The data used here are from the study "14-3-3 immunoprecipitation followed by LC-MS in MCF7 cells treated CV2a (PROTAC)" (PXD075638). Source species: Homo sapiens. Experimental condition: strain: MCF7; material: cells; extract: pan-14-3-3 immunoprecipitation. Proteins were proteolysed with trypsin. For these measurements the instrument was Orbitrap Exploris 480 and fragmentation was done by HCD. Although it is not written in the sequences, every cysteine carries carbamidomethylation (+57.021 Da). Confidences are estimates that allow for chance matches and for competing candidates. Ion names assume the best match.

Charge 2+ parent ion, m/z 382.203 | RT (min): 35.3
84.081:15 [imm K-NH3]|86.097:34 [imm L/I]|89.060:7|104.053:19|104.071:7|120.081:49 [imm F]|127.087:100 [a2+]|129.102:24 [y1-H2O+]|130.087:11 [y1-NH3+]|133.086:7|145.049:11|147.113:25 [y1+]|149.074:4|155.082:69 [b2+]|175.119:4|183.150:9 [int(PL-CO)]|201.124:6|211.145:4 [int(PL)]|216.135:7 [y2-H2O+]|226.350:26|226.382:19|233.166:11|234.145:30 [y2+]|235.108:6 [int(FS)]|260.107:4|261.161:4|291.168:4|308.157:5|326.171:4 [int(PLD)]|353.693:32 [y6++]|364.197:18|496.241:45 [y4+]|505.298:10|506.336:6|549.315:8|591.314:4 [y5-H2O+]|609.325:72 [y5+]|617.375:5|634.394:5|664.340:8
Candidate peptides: {"GPLDFSK": "very strong, 99%"}
Modified residues: none
Chemical formula: C35H54N8O11
Calculated mass: 762.3912 Da
Cleavages seen: 5 of 6
Source protein: Phosphatidylinositol 4-phosphate 3-kinase C2 domain-containing subunit beta (PIK3C2B, O00750)
Neutral mass: 762.391 Da
Residues the ladder does not order: D4-F5